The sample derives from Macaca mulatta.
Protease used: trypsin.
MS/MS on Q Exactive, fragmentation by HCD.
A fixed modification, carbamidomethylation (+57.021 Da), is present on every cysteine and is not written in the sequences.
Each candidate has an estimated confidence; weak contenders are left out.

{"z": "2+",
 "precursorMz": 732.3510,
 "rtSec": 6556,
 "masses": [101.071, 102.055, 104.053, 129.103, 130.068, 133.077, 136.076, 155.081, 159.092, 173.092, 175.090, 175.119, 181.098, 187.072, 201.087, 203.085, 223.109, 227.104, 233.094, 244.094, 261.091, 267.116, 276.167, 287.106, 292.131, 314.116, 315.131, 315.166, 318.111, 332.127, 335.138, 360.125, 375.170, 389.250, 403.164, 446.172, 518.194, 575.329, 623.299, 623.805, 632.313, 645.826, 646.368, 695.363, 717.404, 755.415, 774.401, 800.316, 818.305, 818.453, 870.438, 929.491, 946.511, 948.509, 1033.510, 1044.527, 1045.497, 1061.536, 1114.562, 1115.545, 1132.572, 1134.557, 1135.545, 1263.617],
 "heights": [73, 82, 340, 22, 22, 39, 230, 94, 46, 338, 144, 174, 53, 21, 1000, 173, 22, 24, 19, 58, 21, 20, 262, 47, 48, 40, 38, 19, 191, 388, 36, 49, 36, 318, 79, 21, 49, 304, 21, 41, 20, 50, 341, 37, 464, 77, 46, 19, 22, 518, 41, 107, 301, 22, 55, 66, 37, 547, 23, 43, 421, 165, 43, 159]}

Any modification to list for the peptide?
Negative.

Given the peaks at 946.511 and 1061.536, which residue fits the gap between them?
Peak-to-peak difference 115.025; matches aspartate (D), residue mass 115.027.

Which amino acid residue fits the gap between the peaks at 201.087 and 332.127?
Between the peaks lies a gap of 131.040, matching methionine (M), for which the residue mass is 131.040.

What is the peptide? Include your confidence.
AEMADQTAAWLTR
Conf.: 0.99

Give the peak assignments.
y1+ at 175.119; y2+ at 276.167; y3+ at 389.250; y4+ at 575.329; y5+ at 646.368; y6+ at 717.404; y7+ at 818.453; y8+ at 946.511; y9+ at 1061.536; y10+ at 1132.572; y11+ at 1263.617; y11++ at 632.313; b2+ at 201.087; b3+ at 332.127; b4+ at 403.164; b5+ at 518.194; y8-NH3+ at 929.491; y10-H2O+ at 1114.562; y10-NH3+ at 1115.545; b3-H2O+ at 314.116; a2+ at 173.092; a4+ at 375.170; int MA-CO at 175.090; int AD at 187.072; int MA at 203.085; int EM-CO at 233.094; int DQ at 244.094; int EM at 261.091; int ADQ at 315.131; int MAD at 318.111; int MADQ at 446.172; Q immonium at 101.071; E immonium at 102.055; M immonium at 104.053; W immonium at 159.092

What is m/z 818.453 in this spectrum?
Ion: y7+. m/z: 818.453. Corresponds to the last 7 residues (TAAWLTR), charge 1+.

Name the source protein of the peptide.
Complement C4-B preproprotein (C4B, H9YW54), residues 1279 to 1291; number of other genes with the same peptide: 4.

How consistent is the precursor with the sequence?
The calculated m/z comes out at 732.3510, for an error of 0.0 ppm.